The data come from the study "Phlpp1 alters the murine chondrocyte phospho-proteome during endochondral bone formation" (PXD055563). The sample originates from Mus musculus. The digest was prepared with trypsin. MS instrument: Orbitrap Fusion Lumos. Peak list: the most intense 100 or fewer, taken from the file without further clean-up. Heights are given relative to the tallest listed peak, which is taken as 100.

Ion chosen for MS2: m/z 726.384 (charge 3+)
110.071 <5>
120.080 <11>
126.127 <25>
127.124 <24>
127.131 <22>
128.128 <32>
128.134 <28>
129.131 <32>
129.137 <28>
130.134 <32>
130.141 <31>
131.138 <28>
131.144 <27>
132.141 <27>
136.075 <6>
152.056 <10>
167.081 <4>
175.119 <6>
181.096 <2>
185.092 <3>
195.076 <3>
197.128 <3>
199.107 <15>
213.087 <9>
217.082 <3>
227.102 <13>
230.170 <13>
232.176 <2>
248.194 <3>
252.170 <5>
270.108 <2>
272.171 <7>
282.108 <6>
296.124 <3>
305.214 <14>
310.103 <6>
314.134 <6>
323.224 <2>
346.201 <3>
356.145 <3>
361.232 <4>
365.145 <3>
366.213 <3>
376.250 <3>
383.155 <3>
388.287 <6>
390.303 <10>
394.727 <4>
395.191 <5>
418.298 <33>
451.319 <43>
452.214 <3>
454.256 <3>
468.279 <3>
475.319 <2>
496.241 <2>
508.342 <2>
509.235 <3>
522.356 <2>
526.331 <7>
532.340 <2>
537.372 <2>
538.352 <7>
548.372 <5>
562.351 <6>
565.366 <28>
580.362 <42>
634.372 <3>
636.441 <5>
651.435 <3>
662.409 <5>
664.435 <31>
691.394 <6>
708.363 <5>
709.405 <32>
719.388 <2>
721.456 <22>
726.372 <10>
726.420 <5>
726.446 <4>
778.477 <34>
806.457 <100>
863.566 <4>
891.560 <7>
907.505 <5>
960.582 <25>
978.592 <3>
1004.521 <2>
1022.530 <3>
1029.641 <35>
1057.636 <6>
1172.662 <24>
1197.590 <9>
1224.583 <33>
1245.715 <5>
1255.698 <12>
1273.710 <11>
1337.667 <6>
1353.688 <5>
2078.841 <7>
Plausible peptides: {"[TMTpro]-IFVGGLS[Phospho]PDTPEEK[TMTpro]": "99%"}
Formula: C83[13C]14H156N17[15N]4O32P | Monoisotopic mass: 2176.1314 Da | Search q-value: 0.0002 | Organism: Mus musculus | Precursor neutral mass: 2176.130 Da
Peak labels: y4+ = 806.46, y1+ = 451.32, y2+ = 580.36, b5+ = 778.48, b1+ = 418.30, reporter ion = 128.13, reporter ion = 129.13, y3+ = 709.41, reporter ion = 130.13, b3+ = 664.44, reporter ion = 130.14, reporter ion = 131.14, reporter ion = 128.13, b2+ = 565.37, reporter ion = 129.14, reporter ion = 132.14, reporter ion = 131.14, reporter ion = 126.13, b7-H3PO4+ = 960.58, b9-H3PO4+ = 1172.66, reporter ion = 127.12, reporter ion = 127.13, b4+ = 721.46, internal TP = 199.11, tag ion = 305.21, internal PE = 227.10, F immonium = 120.08, b10-H3PO4+ = 1273.71, a1+ = 390.30, internal PD = 213.09, b6+ = 891.56, internal PDT = 314.13, y2-H2O+ = 562.35, y3-H2O+ = 691.39, b8-H3PO4+ = 1057.64, a3+ = 636.44, y5+ = 907.51, y11-H3PO4++ = 708.36, b10-H2O+ = 1353.69, a6+ = 863.57, y4-H2O++ = 394.73, y5++ = 454.26, internal DT = 217.08, y3-H2O++ = 346.20, y6+ = 1022.53, internal PD-CO = 185.09, internal PDT-H2O = 296.12, internal PEE = 356.15, y6-H2O+ = 1004.52, a2+ = 537.37, internal TP-H2O = 181.10